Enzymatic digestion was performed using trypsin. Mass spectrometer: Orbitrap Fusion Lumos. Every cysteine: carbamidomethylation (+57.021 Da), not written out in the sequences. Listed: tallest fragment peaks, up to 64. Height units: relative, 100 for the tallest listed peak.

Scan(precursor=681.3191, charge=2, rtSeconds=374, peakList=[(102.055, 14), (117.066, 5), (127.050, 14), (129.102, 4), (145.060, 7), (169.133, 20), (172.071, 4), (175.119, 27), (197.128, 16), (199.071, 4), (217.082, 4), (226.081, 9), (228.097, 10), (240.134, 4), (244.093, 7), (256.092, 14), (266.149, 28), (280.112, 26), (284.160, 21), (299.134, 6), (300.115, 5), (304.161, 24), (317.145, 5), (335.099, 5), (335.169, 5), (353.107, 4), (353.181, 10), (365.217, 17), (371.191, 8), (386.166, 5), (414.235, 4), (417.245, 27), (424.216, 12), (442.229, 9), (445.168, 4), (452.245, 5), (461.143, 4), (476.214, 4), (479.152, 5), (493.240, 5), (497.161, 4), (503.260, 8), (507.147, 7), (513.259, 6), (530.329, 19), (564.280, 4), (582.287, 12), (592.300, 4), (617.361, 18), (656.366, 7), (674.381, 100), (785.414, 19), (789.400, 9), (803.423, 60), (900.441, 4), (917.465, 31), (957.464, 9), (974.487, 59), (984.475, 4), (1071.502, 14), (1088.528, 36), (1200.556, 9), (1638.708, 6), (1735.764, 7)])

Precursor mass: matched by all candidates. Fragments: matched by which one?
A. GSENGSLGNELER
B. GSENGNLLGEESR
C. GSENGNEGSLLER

Option C, GSENGNEGSLLER.

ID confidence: very high
Fragment assignments:
102.055	Imm-E
117.066	a2
127.050	b2-H2O
145.060	b2
172.071	internal NG
175.119	y1
199.071	internal SE-H2O
217.082	internal SE
226.081	internal EN-H2O
244.093	internal EN
256.092	b3-H2O
304.161	y2
417.245	y3
445.168	b5
530.329	y4
617.361	y5
656.366	y6-H2O
674.381	y6
785.414	y7-H2O
803.423	y7
900.441	y8-NH3
917.465	y8
957.464	y9-NH3
974.487	y9
1071.502	y10-NH3
1088.528	y10
1200.556	y11-NH3